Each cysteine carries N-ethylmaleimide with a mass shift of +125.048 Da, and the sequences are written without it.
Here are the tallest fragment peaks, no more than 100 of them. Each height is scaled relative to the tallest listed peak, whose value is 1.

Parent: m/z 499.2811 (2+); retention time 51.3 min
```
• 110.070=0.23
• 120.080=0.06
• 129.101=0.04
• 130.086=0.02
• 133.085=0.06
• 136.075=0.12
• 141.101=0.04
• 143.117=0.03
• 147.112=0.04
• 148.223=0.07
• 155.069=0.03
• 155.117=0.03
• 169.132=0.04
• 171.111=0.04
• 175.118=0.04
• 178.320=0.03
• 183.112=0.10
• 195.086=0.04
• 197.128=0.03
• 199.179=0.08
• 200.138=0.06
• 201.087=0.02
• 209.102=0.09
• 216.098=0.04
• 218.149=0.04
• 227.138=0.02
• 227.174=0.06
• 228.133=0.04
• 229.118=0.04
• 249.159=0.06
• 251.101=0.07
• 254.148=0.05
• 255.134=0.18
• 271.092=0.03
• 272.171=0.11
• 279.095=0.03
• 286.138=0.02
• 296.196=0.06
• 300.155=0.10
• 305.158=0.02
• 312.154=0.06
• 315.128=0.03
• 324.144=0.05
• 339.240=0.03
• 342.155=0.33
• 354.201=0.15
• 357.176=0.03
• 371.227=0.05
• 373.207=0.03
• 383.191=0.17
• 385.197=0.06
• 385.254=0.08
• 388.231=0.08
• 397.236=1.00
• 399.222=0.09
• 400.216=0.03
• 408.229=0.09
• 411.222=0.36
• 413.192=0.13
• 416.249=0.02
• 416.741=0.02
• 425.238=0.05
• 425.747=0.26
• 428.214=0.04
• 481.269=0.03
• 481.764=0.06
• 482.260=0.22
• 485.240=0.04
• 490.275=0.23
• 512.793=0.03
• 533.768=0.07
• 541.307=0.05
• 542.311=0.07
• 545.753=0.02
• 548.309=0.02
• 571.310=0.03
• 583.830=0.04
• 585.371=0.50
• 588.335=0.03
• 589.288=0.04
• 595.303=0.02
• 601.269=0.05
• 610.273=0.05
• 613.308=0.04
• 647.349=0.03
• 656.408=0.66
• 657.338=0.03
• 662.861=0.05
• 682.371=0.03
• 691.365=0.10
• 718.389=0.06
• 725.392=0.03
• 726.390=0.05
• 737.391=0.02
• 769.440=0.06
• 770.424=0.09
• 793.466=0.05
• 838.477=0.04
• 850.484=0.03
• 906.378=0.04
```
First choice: FGHASILPR [high, 99%]
PTMs: none
Chemical formula: C46H72N14O11
Monoisotopic mass: 996.5505 Da
Error: -2.9 ppm
Matched intensity: 50%
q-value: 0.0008
Measured neutral mass: 996.548 Da
Cleavage: one end was not made by the enzyme
Marked peaks: 175.118 -> y1; 272.171 -> y2; 385.254 -> y3; 585.371 -> y5; 656.408 -> y6; 793.466 -> y7; 397.236 -> y7^2+; 850.484 -> y8; 425.747 -> y8^2+; 342.155 -> b3; 413.192 -> b4; 613.308 -> b6; 726.390 -> b7; 388.231 -> y7-H2O^2+; 416.741 -> y8-H2O^2+; 324.144 -> b3-H2O; 595.303 -> b6-H2O; 385.197 -> a4; 490.275 -> precursor-H2O^2+; 195.086 -> int(GH); 199.179 -> int(IL-CO); 209.102 -> int(HA); 227.174 -> int(IL); 110.070 -> imm. H; 120.080 -> imm. F

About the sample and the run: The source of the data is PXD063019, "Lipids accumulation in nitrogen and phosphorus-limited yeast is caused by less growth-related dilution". The study covers Yarrowia lipolytica and Rhodotorula toruloides. The sample: strain: IFO0880; material: cells; method: label-free data-dependent acquisition, Orbitrap Fusion Lumos. For digestion, trypsin was used. Method used for fragmentation: HCD.